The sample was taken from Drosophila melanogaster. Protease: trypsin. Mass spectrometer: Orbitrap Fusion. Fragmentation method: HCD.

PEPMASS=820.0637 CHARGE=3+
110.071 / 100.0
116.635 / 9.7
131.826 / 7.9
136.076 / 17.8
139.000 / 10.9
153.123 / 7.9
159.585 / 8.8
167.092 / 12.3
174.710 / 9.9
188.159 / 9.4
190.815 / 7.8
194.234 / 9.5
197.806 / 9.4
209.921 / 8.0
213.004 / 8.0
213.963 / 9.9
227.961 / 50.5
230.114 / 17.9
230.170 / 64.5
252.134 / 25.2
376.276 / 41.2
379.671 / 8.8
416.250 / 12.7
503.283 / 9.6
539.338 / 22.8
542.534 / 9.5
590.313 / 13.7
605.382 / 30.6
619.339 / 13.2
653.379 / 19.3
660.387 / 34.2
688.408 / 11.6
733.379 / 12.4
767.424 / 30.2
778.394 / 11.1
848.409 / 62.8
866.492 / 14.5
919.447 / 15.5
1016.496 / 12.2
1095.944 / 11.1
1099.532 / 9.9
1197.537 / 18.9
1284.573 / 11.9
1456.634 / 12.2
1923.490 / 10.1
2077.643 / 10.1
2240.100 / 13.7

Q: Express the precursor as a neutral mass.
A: 2457.169 Da = 3 × (m/z − 1.00728).

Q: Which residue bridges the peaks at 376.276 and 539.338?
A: The gap equals 163.062 and corresponds to tyrosine (Y), which has a residue mass of 163.063.

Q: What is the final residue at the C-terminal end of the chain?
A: K, lysine.

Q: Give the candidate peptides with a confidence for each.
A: [TMT6plex]-WSSQNSYDSNGHVNNYK[TMT6plex]
Conf.: secure, 99%

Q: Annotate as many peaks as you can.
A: immonium H at 110.071 | immonium Y at 136.076 | cleaved tag at 230.170 | y1 at 376.276 | b1 at 416.250 | b2 at 503.283 | y2 at 539.338 | b3 at 590.313 | y3 at 653.379 | y4 at 767.424 | y5 at 866.492 | b6 at 919.447 | b8 at 1197.537 | b9 at 1284.573

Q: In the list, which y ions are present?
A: y1, y2, y3, y4 and y5.

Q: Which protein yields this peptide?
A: Fondue, isoform B (fon, Q9VIX7), residues 522 to 538.

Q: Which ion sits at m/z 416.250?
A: Ion b1 is the peak at m/z 416.250: the first residue (W), charge 1+.